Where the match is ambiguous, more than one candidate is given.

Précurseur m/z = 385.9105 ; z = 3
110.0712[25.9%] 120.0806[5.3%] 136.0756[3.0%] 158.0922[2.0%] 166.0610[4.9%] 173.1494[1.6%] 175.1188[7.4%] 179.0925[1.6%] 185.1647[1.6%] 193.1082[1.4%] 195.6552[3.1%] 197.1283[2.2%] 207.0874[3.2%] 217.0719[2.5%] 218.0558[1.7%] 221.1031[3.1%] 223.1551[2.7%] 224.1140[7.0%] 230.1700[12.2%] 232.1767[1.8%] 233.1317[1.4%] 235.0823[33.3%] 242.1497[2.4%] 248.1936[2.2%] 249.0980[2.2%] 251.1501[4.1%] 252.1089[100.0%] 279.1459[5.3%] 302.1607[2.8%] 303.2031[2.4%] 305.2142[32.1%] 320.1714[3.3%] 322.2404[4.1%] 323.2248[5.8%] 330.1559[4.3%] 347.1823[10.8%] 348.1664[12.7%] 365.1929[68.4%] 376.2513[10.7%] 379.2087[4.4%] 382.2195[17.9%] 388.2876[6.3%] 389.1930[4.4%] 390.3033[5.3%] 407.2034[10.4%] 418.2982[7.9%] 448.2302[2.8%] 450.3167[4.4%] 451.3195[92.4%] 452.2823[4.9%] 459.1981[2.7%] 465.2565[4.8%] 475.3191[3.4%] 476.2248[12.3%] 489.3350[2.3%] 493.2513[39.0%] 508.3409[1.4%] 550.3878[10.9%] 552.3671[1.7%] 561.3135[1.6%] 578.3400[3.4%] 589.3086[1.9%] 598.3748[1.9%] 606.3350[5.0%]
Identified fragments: 451.32 y1 +K[TMTpro], 550.39 y2 +V, 252.11 b2 +NH, 365.19 b3 +I, 493.25 b4 +Q, 606.34 b5 +L, 235.08 b2-17, 347.18 b3-18, 348.17 b3-17, 476.22 b4-17, 589.31 b5-17, 224.11 a2, 465.26 a4, 578.34 a5, 223.16 int HI-28, 242.15 int IQ, 251.15 int HI, 379.21 int HIQ, 110.07 H immonium, 305.21 intact tag
Best candidate: NHIQLVK[TMTpro] (prob. 0.98)
Mass error: +0.0 ppm; Intensity explained: 72%; Cleavages seen: 5 of 6; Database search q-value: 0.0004; Source protein: Diablo IAP-binding mitochondrial protein (Diablo, Q9JIQ3); Species: Mus musculus; Measured neutral mass: 1154.710 Da; Residues whose order the peaks leave open: N1-H2

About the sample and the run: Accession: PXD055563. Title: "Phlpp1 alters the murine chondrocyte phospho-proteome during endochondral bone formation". The sample was prepared from Mus musculus. Sample details: material: chondrocytes; extract: total protein (unenriched); fraction: 01. The peptides come from proteins digested with trypsin. What were the spectra measured on? Orbitrap Fusion Lumos.